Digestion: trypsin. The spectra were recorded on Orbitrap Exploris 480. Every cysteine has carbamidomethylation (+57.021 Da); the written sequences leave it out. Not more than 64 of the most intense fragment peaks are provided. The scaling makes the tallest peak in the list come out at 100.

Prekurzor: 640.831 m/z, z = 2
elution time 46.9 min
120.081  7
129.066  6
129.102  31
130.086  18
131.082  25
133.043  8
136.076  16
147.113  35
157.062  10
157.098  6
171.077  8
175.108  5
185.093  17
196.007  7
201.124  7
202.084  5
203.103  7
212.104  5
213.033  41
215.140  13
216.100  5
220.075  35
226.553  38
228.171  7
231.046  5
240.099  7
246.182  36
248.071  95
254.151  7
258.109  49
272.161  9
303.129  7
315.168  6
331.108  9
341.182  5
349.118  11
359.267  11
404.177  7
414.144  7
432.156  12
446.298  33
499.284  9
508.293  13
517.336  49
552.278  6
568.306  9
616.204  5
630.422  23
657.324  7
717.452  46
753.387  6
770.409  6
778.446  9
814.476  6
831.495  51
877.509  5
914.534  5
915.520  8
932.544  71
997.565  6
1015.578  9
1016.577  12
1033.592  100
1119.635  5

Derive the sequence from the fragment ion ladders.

Neutral mass 1279.647 Da (precursor m/z 640.831, 2+).

Stepping through the y ions from the C-terminus, beginning from water plus a proton (19.018):
y1 147.113: +128.095 = K
y2 246.182: +99.069 = V
y3 359.267: +113.085 = L/I
y4 446.298: +87.031 = S
y5 517.336: +71.038 = A
y6 630.422: +113.086 = L/I
y7 717.452: +87.030 = S
y8 831.495: +114.043 = N
y9 932.544: +101.049 = T
y10 1033.592: +101.048 = T
From the end of the y ladder to the whole peptide (MH+): 247.06 = a gap, perhaps C(+57.02) + S

b series, read from the N-terminus, starting from a proton (1.007):
b2 248.071: +247.064 = a gap, perhaps C(+57.02) + S
b3 349.118: +101.047 = T

The steps fix <gap 247.064>TTNSLASLVK, where a mass stands for residues that they leave open. Read L as L or I.

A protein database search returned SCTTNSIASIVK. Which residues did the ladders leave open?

SC[+57.0215] weighs 247.063, for the gap of 247.064.
Total: 1279.644 Da calculated, 1279.647 Da from the precursor.

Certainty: confident
Peaks accounted for: 147.113 y1+; 246.182 y2+; 359.267 y3+; 446.298 y4+; 517.336 y5+; 630.422 y6+; 717.452 y7+; 831.495 y8+; 932.544 y9+; 1033.592 y10+; 248.071 b2+; 349.118 b3+; 129.102 y1-H2O+; 130.086 y1-NH3+; 228.171 y2-H2O+; 814.476 y8-NH3+; 914.534 y9-H2O+; 915.520 y9-NH3+; 1015.578 y10-H2O+; 508.293 y10-H2O++; 331.108 b3-H2O+; 432.156 b4-H2O+; 220.075 a2+; 175.108 int TT-CO; 185.093 int TT-H2O; 201.124 int SI; 202.084 int NS; 203.103 int TT; 216.100 int TN; 254.151 int SIA-H2O; 272.161 int SIA; 303.129 int TNS; 315.168 int NSI; 404.177 int TTNS; 133.043 C(cam) immonium